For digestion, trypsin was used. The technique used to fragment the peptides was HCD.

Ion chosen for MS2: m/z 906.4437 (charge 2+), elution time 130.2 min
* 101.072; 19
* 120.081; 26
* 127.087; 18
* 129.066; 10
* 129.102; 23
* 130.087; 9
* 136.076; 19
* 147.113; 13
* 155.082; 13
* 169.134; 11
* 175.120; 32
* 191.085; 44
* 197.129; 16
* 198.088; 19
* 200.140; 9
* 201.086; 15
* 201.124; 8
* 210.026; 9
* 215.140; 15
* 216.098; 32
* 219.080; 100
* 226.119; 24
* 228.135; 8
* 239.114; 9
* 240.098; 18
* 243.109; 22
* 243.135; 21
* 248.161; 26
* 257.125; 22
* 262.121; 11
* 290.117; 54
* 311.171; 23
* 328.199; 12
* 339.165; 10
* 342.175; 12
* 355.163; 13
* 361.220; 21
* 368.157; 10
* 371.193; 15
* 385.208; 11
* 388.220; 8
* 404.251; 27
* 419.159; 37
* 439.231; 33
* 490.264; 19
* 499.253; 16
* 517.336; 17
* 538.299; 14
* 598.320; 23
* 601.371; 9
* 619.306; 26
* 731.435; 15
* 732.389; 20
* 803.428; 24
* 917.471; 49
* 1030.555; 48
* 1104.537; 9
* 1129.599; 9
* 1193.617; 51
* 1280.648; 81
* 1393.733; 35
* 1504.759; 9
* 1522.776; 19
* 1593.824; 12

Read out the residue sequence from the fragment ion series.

Precursor m/z 906.4437, charge 2+, neutral mass 1810.873 Da.

The y-ion series, read from the C-terminus, with a start of 19.018 (water plus a proton):
y1 175.120: +156.102 = R
y3 361.220: +186.100 = a gap consistent with S + V
y4 490.264: +129.044 = E
y5 619.306: +129.042 = E
y6 732.389: +113.083 = L/I
y7 803.428: +71.039 = A
y8 917.471: +114.043 = N
y9 1030.555: +113.084 = L/I
y10 1193.617: +163.062 = Y
y11 1280.648: +87.031 = S
y12 1393.733: +113.085 = L/I
y13 1522.776: +129.043 = E
y14 1593.824: +71.048 = A
Taking the last y ion from MH+ leaves 218.06 = a gap consistent with A + M(+15.99), or M + S

b ladder, read from the N-terminal end, beginning with a proton (1.007):
b2 219.080: +218.073 = a gap consistent with A + M(+15.99), or M + S
b3 290.117: +71.037 = A
b4 419.159: +129.042 = E

Together the steps give {218.073}AELSYLNALEE{186.100}R, with each open stretch written as its mass. Any L could be I.

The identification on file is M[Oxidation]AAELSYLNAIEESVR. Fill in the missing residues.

The gap of 218.073 is M[Oxidation]A, calculated 218.073.
The gap of 186.100 is SV, calculated 186.100.
The whole peptide comes to 1810.877 Da, against 1810.873 measured.

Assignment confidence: 0.99
Peak assignments: [(136.076, "Imm-Y"), (155.082, "b2-CH4SO"), (175.120, "y1"), (191.085, "a2"), (200.140, "LN-CO internal"), (201.086, "AE internal"), (201.124, "LS internal"), (215.140, "EL-CO internal"), (219.080, "b2"), (226.119, "b3-CH4SO"), (228.135, "LN internal"), (243.135, "EL internal"), (262.121, "a3"), (290.117, "b3"), (355.163, "b4-CH4SO"), (361.220, "y3"), (385.208, "AAEL internal"), (419.159, "b4"), (490.264, "y4"), (619.306, "y5"), (732.389, "y6"), (803.428, "y7"), (917.471, "y8"), (1030.555, "y9"), (1193.617, "y10"), (1280.648, "y11"), (1393.733, "y12"), (1504.759, "y13-H2O"), (1522.776, "y13"), (1593.824, "y14")]